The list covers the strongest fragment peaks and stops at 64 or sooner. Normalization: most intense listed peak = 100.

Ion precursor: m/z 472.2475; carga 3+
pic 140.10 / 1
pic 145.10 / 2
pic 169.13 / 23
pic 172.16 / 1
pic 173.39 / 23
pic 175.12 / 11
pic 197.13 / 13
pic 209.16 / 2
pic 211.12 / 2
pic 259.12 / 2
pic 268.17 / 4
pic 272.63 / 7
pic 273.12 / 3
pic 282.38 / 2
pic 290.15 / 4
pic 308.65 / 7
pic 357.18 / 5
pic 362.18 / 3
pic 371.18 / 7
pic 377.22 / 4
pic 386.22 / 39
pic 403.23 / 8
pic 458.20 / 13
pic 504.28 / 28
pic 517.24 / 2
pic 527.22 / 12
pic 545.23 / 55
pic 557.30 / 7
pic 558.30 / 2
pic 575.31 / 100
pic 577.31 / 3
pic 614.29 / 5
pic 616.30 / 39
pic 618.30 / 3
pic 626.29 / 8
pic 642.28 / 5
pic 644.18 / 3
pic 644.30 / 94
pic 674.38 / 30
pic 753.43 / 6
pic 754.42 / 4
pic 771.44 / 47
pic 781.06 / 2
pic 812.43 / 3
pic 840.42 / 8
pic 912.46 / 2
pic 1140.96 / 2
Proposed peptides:
* ARDN[Deamidated]SVPVATIDR, probability 0.98
Formula: C58H99N19O22 | Bonds covered: 9 of 12 | Organism: Ferrimicrobium acidiphilum | Measured neutral mass: 1413.721 Da
Ions assigned: 169.13 -> internal-VP-CO; 175.12 -> y_1; 197.13 -> internal-VP; 211.12 -> b_2-NH3; 268.17 -> internal-PVA; 273.12 -> b_5++; 290.15 -> y_2; 362.18 -> b_7-H2O++; 371.18 -> b_7++; 377.22 -> y_7-H2O++; 386.22 -> y_7++; 403.23 -> y_3; 458.20 -> b_4; 504.28 -> y_4; 517.24 -> a_5; 527.22 -> b_5-H2O; 545.23 -> b_5; 557.30 -> y_5-H2O; 575.31 -> y_5; 616.30 -> a_6; 626.29 -> b_6-H2O; 644.30 -> b_6; 674.38 -> y_6; 753.43 -> y_7-H2O; 754.42 -> y_7-NH3; 771.44 -> y_7; 812.43 -> a_8; 840.42 -> b_8

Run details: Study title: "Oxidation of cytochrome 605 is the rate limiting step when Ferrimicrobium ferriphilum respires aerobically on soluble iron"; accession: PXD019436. The sample was sourced from Ferrimicrobium acidiphilum DSM 19497. Protease used: trypsin. Acquired on Orbitrap Fusion with HCD.